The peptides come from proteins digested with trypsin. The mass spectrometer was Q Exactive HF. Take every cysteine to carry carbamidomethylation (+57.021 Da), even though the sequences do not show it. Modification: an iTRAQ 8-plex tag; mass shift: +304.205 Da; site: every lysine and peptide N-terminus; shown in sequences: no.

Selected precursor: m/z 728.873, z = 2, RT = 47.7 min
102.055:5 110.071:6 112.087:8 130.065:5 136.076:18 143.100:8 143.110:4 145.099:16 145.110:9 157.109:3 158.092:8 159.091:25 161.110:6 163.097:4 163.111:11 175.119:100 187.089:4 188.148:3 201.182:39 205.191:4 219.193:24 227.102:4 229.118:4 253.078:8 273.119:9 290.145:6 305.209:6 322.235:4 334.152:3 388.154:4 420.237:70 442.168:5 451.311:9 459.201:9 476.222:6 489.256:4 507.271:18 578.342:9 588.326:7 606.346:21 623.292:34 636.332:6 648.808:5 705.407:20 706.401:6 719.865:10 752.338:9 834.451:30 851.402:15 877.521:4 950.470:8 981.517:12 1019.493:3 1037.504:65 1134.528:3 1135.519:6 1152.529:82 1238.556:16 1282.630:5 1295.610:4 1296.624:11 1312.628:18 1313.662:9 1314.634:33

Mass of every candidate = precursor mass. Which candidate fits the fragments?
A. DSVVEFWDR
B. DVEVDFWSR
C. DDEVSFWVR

A. Matches (b and y ions) = 14 for A, 4 for B and 4 for C.

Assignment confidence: near certain, 99%
Assigned peaks: 102.055 = E immonium, 112.087 = R-NH3 immonium, 157.109 = y1-H2O, 158.092 = y1-NH3, 159.091 = W immonium, 175.119 = y1, 229.118 = internal VE, 273.119 = y2-NH3, 290.145 = y2, 334.152 = internal FW, 420.237 = b1, 459.201 = y3-NH3, 476.222 = y3, 489.256 = b2-H2O, 507.271 = b2, 578.342 = a3, 588.326 = b3-H2O, 623.292 = y4, 705.407 = b4, 719.865 = p-H2O²⁺, 752.338 = y5, 834.451 = b5, 851.402 = y6, 950.470 = y7, 981.517 = b6, 1019.493 = y8-H2O, 1037.504 = y8, 1282.630 = b8